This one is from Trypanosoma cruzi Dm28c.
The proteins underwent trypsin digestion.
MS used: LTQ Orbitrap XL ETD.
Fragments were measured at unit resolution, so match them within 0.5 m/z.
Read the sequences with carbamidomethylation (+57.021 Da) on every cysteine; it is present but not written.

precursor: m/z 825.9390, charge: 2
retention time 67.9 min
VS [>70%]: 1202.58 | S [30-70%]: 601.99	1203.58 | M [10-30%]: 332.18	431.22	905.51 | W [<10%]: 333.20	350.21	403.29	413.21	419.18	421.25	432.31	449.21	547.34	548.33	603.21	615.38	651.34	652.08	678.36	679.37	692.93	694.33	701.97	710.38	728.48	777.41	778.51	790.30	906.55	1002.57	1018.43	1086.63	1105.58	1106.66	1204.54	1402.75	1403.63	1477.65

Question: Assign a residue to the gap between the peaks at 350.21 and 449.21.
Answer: With a residue mass of 99.07, valine (V) matches the gap of 99.00.

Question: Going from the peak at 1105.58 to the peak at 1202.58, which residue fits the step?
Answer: The gap amounts to 97.00; the matching residue is proline (P) at residue mass 97.05.

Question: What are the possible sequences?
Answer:
#1 TFTVPSIQVMQLMR, probability 99%

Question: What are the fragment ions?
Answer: 419.18 (y(3)), 547.34 (y(4)), 678.36 (y(5)), 777.41 (y(6)), 905.51 (y(7)), 1018.43 (y(8)), 1105.58 (y(9)), 1202.58 (y(10)), 601.99 (y(10)++), 651.34 (y(11)++), 1402.75 (y(12)), 701.97 (y(12)++), 350.21 (b(3)), 449.21 (b(4)), 692.93 (y(12)-H2O++), 332.18 (b(3)-H2O), 431.22 (b(4)-H2O), 615.38 (b(6)-H2O), 728.48 (b(7)-H2O), 1086.63 (b(10)-H2O), 421.25 (a(4)), 432.31 (b(4)-H2O isotope), 679.37 (y(5) isotope), 778.51 (y(6) isotope), 906.55 (y(7) isotope), 1106.66 (y(9) isotope), 1203.58 (y(10) isotope), 1403.63 (y(12) isotope)